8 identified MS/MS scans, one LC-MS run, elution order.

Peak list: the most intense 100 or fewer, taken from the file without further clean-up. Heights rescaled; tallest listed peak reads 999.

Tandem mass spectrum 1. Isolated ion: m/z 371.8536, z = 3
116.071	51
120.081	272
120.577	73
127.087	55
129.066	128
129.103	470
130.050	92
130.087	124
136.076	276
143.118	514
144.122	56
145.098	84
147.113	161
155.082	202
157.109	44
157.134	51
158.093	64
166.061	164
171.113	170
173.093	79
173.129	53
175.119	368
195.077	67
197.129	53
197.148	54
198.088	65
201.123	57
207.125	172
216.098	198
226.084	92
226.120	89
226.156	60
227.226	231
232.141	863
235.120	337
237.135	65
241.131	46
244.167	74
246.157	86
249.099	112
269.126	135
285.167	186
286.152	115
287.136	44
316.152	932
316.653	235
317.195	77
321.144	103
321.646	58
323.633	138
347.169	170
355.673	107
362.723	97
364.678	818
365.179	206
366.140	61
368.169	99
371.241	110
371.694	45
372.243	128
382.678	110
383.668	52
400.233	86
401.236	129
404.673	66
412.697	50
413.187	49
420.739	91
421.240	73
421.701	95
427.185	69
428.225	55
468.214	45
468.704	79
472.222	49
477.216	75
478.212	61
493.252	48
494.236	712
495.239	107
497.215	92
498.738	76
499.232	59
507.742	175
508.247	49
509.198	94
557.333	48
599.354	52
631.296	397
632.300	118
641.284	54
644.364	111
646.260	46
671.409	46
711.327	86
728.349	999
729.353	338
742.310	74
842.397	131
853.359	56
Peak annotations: 175.119: y1, 232.141: y2, 347.169: y3, 494.236: y4, 631.296: y5, 316.152: y5(2+), 728.349: y6, 364.678: y6(2+), 842.397: y7, 421.701: y7(2+), 472.222: y8(2+), 507.742: y9(2+), 171.113: b2, 157.109: y1-H2O, 158.093: y1-NH3, 477.216: y4-NH3, 711.327: y6-NH3, 355.673: y6-H2O(2+), 412.697: y7-H2O(2+), 413.187: y7-NH3(2+), 498.738: y9-H2O(2+), 499.232: y9-NH3(2+), 143.118: a2, 244.167: a3, 145.098: int(AT-CO), 155.082: int(AT-H2O), 173.093: int(AT), 198.088: int(TN-H2O), 207.125: int(PH-CO), 216.098: int(TN), 235.120: int(PH), 269.126: int(ATN-H2O), 287.136: int(ATN), 497.215: int(PHFD), 120.081: imm F, 144.122: a2 M+1, 316.653: y5(2+) M+1, 365.179: y6(2+) M+1, 495.239: y4 M+1, 508.247: y9(2+) M+1, 632.300: y5 M+1, 729.353: y6 M+1
Potential peptides:
- VATNPHFDGR (prob. 0.99)

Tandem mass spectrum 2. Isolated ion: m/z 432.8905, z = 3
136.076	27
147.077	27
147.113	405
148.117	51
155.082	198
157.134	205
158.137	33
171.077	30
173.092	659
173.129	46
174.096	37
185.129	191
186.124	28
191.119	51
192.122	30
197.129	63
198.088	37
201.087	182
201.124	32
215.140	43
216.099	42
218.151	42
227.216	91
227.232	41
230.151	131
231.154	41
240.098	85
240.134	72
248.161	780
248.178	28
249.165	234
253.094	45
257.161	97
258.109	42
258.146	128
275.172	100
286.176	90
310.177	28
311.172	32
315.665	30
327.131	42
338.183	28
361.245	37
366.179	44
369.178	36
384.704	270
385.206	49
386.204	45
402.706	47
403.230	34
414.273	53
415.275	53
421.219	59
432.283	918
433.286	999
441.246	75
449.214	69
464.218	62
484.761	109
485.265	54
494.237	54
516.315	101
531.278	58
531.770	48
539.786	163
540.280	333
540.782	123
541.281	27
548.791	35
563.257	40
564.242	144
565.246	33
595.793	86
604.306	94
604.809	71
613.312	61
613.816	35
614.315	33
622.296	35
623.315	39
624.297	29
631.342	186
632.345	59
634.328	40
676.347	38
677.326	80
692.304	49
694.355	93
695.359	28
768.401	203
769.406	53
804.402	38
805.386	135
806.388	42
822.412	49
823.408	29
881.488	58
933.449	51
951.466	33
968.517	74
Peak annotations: 147.113: y1, 275.172: y2, 403.230: y3, 516.315: y4, 631.342: y5, 768.401: y6, 384.704: y6(2+), 881.488: y7, 441.246: y7(2+), 968.517: y8, 484.761: y8(2+), 548.791: y9(2+), 613.312: y10(2+), 201.087: b2, 257.161: y2-H2O, 258.146: y2-NH3, 386.204: y3-NH3, 539.786: y9-H2O(2+), 540.280: y9-NH3(2+), 604.306: y10-H2O(2+), 173.092: a2, 173.129: int(SL-CO), 198.088: int(QS-H2O), 201.124: int(SL), 216.099: int(QS), 240.098: int(EQ-H2O), 253.094: int(HD), 258.109: int(EQ), 338.183: int(SLH), 366.179: int(LHD), 494.237: int(HDLQ), 148.117: y1 M+1, 174.096: a2 M+1, 385.206: y6(2+) M+1, 485.265: y8(2+) M+1, 540.782: y9-NH3(2+) M+1, 541.281: y9-NH3(2+) M+2, 604.809: y10-H2O(2+) M+1, 613.816: y10(2+) M+1, 614.315: y10(2+) M+2, 632.345: y5 M+1, 769.406: y6 M+1
Potential peptides:
- AEQSLHDLQQK (prob. 0.99)

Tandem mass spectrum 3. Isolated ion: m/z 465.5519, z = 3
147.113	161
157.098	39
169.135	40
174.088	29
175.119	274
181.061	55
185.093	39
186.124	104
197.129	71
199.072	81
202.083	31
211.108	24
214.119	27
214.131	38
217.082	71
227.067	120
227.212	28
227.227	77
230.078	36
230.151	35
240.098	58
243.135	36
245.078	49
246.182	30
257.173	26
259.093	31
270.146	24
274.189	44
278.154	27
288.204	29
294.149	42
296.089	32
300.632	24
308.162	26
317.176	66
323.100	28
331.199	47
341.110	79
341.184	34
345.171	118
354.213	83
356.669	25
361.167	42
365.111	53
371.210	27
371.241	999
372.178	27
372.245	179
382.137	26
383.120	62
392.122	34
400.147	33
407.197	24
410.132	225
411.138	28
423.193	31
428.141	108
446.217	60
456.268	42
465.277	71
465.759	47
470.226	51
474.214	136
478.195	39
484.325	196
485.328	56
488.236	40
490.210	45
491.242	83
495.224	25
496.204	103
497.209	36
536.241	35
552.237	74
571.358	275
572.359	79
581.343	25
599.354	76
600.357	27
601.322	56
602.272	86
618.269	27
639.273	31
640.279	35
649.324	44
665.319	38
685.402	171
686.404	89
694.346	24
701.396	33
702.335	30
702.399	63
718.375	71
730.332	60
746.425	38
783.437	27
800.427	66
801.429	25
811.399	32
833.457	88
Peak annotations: 147.113: y1, 294.149: y2, 423.193: y3, 552.237: y4, 665.319: y5, 214.131: b2, 345.171: b3, 474.214: b4, 602.272: b5, 730.332: b6, 230.151: y2-CH4SO, 488.236: y4-CH4SO, 601.322: y5-CH4SO, 317.176: a3, 446.217: a4, 702.335: a6
Potential peptides:
- RGMEQQLEEM[Oxidation]K (prob. 0.90)

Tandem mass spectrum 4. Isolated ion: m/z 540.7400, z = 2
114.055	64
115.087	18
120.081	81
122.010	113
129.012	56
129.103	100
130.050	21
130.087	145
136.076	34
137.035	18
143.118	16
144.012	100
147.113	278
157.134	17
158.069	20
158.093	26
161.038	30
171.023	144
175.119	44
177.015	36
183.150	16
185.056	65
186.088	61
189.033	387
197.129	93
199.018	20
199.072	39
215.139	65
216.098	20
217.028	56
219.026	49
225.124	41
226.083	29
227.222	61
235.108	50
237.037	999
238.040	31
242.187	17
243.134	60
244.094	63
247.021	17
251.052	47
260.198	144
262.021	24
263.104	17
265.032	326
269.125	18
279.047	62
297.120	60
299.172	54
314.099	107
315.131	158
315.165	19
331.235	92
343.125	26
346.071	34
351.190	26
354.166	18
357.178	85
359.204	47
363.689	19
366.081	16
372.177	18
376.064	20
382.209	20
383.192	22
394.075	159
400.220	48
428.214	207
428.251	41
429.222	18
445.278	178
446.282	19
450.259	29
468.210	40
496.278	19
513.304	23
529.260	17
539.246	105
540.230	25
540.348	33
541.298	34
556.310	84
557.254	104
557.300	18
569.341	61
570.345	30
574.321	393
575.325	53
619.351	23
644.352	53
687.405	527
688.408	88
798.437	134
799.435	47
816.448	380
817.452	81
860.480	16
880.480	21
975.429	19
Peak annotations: 147.113: y1, 260.198: y2, 331.235: y3, 445.278: y4, 574.321: y5, 687.405: y6, 816.448: y7, 265.032: b2, 394.075: b3, 129.103: y1-H2O, 130.087: y1-NH3, 242.187: y2-H2O, 428.251: y4-NH3, 556.310: y5-H2O, 557.300: y5-NH3, 798.437: y7-H2O, 247.021: b2-H2O, 376.064: b3-H2O, 237.037: a2, 366.081: a3, 158.093: int(NA-CO), 186.088: int(NA), 215.139: int(EL-CO), 216.098: int(EN-CO), 225.124: int(EL-H2O), 226.083: int(EN-H2O), 243.134: int(EL), 244.094: int(EN), 251.052: int(C[+45.9877]E-CO), 279.047: int(C[+45.9877]E), 297.120: int(ENA-H2O), 299.172: int(NAI), 315.131: int(ENA), 354.166: int(ELE-H2O), 357.178: int(LEN), 372.177: int(ELE), 428.214: int(LENA), 238.040: a2 M+1, 429.222: int(LENA) M+1, 446.282: y4 M+1, 575.325: y5 M+1, 688.408: y6 M+1, 799.435: y7-H2O M+1, 817.452: y7 M+1
Potential peptides:
- DC[+45.9877]ELENAIK (prob. 0.90)

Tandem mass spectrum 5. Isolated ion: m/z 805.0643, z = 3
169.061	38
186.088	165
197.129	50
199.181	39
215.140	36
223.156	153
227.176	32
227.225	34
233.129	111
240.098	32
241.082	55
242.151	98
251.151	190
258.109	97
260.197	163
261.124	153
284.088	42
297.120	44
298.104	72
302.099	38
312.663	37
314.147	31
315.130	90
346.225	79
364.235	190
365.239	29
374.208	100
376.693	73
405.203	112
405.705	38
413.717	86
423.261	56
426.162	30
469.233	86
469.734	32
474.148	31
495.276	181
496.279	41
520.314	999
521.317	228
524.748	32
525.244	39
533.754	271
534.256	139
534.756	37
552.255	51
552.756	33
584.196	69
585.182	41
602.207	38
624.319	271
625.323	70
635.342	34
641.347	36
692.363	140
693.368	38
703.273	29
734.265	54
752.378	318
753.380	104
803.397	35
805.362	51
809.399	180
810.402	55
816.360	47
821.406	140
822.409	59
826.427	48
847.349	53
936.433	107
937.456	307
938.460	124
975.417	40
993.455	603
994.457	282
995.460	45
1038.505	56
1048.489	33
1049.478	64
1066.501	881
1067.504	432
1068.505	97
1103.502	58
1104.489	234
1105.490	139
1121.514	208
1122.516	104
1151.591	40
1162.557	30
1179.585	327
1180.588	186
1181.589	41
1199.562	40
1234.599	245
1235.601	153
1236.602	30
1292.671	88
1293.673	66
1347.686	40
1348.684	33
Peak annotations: 260.197: y2, 423.261: y3, 520.314: y4, 635.342: y5, 692.363: y6, 821.406: y7, 936.433: y8, 993.455: y9, 1121.514: y10, 1234.599: y11, 1347.686: y12, 251.151: b2, 364.235: b3, 495.276: b4, 624.319: b5, 312.663: b5(2+), 752.378: b6, 376.693: b6(2+), 809.399: b7, 405.203: b7(2+), 937.456: b8, 469.233: b8(2+), 1066.501: b9, 533.754: b9(2+), 1179.585: b10, 1292.671: b11, 803.397: y7-H2O, 1103.502: y10-H2O, 1104.489: y10-NH3, 552.255: y10-H2O(2+), 346.225: b3-H2O, 1048.489: b9-H2O, 1049.478: b9-NH3, 524.748: b9-H2O(2+), 525.244: b9-NH3(2+), 1162.557: b10-NH3, 223.156: a2, 1038.505: a9, 1151.591: a10, 186.088: int(QG), 199.181: int(II-CO), 227.176: int(II), 233.129: int(PY-CO), 240.098: int(EQ-H2O), 242.151: int(LQ), 258.109: int(EQ), 261.124: int(PY), 284.088: int(GDE-H2O), 297.120: int(EQG-H2O), 302.099: int(GDE), 314.147: int(QGQ), 315.130: int(EQG), 374.208: int(PYL), 365.239: b3 M+1, 405.705: b7(2+) M+1, 469.734: b8(2+) M+1, 496.279: b4 M+1, 521.317: y4 M+1, 534.256: b9(2+) M+1, 534.756: b9(2+) M+2, 552.756: y10-H2O(2+) M+1, 625.323: b5 M+1, 693.368: y6 M+1, 753.380: b6 M+1, 810.402: b7 M+1, 822.409: y7 M+1, 938.460: b8 M+1, 994.457: y9 M+1, 995.460: y9 M+2, 1067.504: b9 M+1, 1068.505: b9 M+2, 1105.490: y10-NH3 M+1, 1122.516: y10 M+1, 1180.588: b10 M+1, 1181.589: b10 M+2, 1235.601: y11 M+1, 1236.602: y11 M+2, 1293.673: b11 M+1, 1348.684: y12 M+1
Potential peptides:
- HIIMEQGQEILQGDEGDPYLK (prob. 0.99)

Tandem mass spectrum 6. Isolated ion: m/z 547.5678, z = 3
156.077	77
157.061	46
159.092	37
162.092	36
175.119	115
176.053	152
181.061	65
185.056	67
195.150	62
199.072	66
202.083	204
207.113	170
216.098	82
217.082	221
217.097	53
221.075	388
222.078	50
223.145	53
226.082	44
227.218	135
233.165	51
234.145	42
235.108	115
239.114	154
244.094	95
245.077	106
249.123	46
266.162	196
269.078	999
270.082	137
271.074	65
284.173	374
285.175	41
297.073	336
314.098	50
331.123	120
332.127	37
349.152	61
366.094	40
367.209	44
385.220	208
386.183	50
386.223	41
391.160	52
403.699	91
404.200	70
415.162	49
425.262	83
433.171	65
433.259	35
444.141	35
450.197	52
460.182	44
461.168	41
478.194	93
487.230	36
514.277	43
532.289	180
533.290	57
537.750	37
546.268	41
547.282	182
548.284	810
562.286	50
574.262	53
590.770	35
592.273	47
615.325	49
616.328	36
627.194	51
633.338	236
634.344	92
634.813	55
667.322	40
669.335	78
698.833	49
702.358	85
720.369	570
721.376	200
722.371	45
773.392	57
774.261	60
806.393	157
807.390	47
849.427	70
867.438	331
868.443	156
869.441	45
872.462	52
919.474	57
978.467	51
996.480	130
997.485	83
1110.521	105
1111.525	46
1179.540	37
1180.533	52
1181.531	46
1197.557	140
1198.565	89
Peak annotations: 284.173: y2, 385.220: y3, 532.289: y4, 633.338: y5, 720.369: y6, 867.438: y7, 996.480: y8, 1110.521: y9, 1197.557: y10, 297.073: b2, 444.141: b3, 774.261: b6, 266.162: y2-H2O, 367.209: y3-H2O, 514.277: y4-H2O, 615.325: y5-H2O, 702.358: y6-H2O, 849.427: y7-H2O, 978.467: y8-H2O, 1179.540: y10-H2O, 1180.533: y10-NH3, 590.770: y10-NH3(2+), 269.078: a2, 202.083: int(SN), 207.113: int(FS-CO), 216.098: int(NE-CO), 217.097: int(FS-H2O), 226.082: int(NE-H2O), 235.108: int(FS), 239.114: int(TH), 244.094: int(NE), 249.123: int(TF), 331.123: int(SNE), 349.152: int(FSN), 386.183: int(FTH), 391.160: int(NEF), 478.194: int(FSNE), 487.230: int(TFTH), 270.082: a2 M+1, 285.175: y2 M+1, 332.127: int(SNE) M+1, 386.223: y3 M+1, 533.290: y4 M+1, 616.328: y5-H2O M+1, 634.344: y5 M+1, 721.376: y6 M+1, 868.443: y7 M+1, 869.441: y7 M+2, 997.485: y8 M+1, 1111.525: y9 M+1, 1181.531: y10-NH3 M+1, 1198.565: y10 M+1
Potential peptides:
- FC[+45.9877]FSNEFSTFTHK (prob. 0.90)

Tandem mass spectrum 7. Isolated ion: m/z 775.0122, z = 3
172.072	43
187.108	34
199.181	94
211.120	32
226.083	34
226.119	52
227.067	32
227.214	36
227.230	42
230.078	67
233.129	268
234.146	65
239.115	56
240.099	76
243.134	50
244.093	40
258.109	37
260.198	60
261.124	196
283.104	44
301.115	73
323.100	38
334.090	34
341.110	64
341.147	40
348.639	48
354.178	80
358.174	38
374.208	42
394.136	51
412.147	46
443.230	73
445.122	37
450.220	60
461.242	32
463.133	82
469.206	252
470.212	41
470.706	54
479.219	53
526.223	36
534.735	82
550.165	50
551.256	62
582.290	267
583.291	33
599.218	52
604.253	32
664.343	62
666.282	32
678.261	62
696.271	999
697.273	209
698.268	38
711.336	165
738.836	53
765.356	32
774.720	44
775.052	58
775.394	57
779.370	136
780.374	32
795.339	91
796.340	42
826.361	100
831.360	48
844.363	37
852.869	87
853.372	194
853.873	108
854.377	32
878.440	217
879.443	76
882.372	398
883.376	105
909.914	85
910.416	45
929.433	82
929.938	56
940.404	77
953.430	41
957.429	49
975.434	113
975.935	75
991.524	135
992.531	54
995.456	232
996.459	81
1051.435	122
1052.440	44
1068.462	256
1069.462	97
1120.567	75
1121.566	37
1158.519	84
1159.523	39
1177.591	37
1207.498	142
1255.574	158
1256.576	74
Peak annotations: 234.146: y2, 450.220: y4, 599.218: y5, 696.271: y6, 348.639: y6(2+), 795.339: y7, 882.372: y8, 995.456: y9, 1158.519: y10, 1255.574: y11, 341.147: b3, 469.206: b4, 582.290: b5, 711.336: b6, 826.361: b7, 940.404: b8, 1068.462: b9, 678.261: y6-H2O, 1051.435: b9-NH3, 187.108: int(SV), 226.119: int(PQ), 230.078: int(DN), 233.129: int(PY-CO), 243.134: int(IE), 261.124: int(PY), 334.090: int(PC[+45.9877]S), 354.178: int(PQQ), 374.208: int(PYI), 461.242: int(PYIS), 463.133: int(PC[+45.9877]SE), 550.165: int(PC[+45.9877]SES), 470.212: b4 M+1, 583.291: b5 M+1, 697.273: y6 M+1, 796.340: y7 M+1, 883.376: y8 M+1, 996.459: y9 M+1, 1052.440: b9-NH3 M+1, 1069.462: b9 M+1, 1159.523: y10 M+1, 1256.576: y11 M+1
Potential peptides:
- DPQQIEDNQPYISVPC[+45.9877]SESK (prob. 0.90)

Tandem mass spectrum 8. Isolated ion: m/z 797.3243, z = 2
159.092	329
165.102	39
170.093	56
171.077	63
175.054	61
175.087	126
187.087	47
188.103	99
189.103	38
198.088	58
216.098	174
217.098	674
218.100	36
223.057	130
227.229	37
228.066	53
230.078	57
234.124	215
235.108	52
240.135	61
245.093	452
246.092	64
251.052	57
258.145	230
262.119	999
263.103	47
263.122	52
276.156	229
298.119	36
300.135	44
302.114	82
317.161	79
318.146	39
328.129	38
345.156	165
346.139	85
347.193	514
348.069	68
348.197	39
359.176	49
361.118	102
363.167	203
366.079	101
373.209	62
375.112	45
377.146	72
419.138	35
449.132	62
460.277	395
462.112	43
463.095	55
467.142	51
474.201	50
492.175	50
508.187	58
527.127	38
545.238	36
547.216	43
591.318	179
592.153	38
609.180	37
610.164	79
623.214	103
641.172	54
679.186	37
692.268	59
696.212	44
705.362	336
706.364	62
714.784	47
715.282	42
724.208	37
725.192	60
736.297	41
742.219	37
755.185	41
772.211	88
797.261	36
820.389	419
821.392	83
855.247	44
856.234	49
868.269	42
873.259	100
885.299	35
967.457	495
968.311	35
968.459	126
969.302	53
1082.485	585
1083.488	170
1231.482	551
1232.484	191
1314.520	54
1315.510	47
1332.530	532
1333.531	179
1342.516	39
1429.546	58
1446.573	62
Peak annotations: 276.156: y2, 347.193: y3, 460.277: y4, 591.318: y5, 705.362: y6, 820.389: y7, 967.457: y8, 1082.485: y9, 1231.482: y10, 1332.530: y11, 1446.573: y12, 262.119: b2, 363.167: b3, 258.145: y2-H2O, 1314.520: y11-H2O, 714.784: y12-H2O(2+), 245.093: b2-NH3, 345.156: b3-H2O, 346.139: b3-NH3, 609.180: b5-H2O, 610.164: b5-NH3, 234.124: a2, 188.103: int(NT-CO), 198.088: int(NT-H2O), 216.098: int(NT), 223.057: int(TC[+45.9877]-CO), 230.078: int(DN), 235.108: int(DF-CO), 246.092: int(NM), 251.052: int(TC[+45.9877]), 263.103: int(DF), 348.069: int(TC[+45.9877]D-H2O), 359.176: int(NML), 361.118: int(DNM), 366.079: int(TC[+45.9877]D), 377.146: int(FDN), 474.201: int(DNML), 492.175: int(DFDN), 508.187: int(FDNM), 527.127: int(C[+45.9877]DFD), 263.122: b2 M+1, 348.197: y3 M+1, 706.364: y6 M+1, 715.282: y12-H2O(2+) M+1, 821.392: y7 M+1, 968.459: y8 M+1, 1083.488: y9 M+1, 1232.484: y10 M+1, 1333.531: y11 M+1
Potential peptides:
- FNTC[+45.9877]DFDNMLAEK (prob. 0.90)

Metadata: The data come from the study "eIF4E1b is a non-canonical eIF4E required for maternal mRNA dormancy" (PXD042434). Sample: Danio rerio. Proteolysis: trypsin. Fragmentation by HCD.